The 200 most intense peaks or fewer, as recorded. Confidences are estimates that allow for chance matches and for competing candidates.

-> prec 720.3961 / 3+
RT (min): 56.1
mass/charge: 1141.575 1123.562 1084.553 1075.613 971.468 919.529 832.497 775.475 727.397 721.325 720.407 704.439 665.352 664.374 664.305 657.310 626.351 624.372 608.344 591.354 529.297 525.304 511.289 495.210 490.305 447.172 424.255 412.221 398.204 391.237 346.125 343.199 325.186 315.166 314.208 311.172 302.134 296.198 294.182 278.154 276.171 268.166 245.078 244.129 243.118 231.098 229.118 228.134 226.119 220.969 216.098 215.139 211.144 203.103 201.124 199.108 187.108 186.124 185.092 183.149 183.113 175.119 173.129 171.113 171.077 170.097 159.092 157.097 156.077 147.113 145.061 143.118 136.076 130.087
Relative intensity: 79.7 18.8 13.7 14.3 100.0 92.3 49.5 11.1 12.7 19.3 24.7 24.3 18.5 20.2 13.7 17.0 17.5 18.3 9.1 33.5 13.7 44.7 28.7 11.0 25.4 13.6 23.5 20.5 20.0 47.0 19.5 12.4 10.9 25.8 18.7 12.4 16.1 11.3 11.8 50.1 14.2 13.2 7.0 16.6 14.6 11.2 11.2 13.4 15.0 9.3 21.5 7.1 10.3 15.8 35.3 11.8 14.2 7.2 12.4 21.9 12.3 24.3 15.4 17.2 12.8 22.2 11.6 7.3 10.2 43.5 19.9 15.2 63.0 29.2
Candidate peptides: {"KGEPITTEDLGVSGALTVLMK": 0.99}
Modifications: none | Molecular formula: C94H163N23O32S | Error: +5.1 ppm | Matched intensity: 70% | Backbone bonds with an ion: 18 of 20 | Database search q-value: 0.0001 | Protein: C-1-tetrahydrofolate synthase, cytoplasmic (MTHFD1, A0A9L0SVF2) | Position in protein: 596-616 | Species: Equus caballus | Order not fixed by the main ion series: K1-G2, E8-D9
What each peak is: y1-NH3 = 130.09 | internal LG-CO = 143.12 | internal SG = 145.06 | y1 = 147.11 | internal GV = 157.10 | internal LG = 171.11 | internal TV-CO = 173.13 | internal TV-H2O = 183.11 | internal PI-CO = 183.15 | internal TT-H2O = 185.09 | b2 = 186.12 | internal VS = 187.11 | internal TV = 201.12 | internal TT = 203.10 | internal PI = 211.14 | internal IT = 215.14 | internal SGA = 216.10 | internal GVS-H2O = 226.12 | internal DL = 229.12 | internal TE = 231.10 | internal GVS = 244.13 | internal ED = 245.08 | y2 = 278.15 | internal LTV-H2O = 296.20 | internal LTV = 314.21 | b3 = 315.17 | internal GALT = 343.20 | internal TED = 346.13 | y3 = 391.24 | b4 = 412.22 | internal TTED = 447.17 | y4 = 490.31 | b5 = 525.30 | y5 = 591.35 | b6-H2O = 608.34 | b6 = 626.35 | internal PITTED = 657.31 | y6 = 704.44 | b7 = 727.40 | y7 = 775.48 | y8 = 832.50 | y9 = 919.53 | b9 = 971.47 | y11 = 1075.61 | b10 = 1084.55 | b11-H2O = 1123.56 | b11 = 1141.58

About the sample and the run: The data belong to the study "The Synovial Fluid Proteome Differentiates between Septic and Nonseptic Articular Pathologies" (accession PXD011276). Organism: Equus caballus. Sample conditions: material: synovial fluid; health: healthy; collection: post mortem, abattoir; extract: ProteoMiner low-abundance protein enrichment, on-bead tryptic digest. Digestion was done with trypsin. Measurements were performed with Q Exactive as the instrument.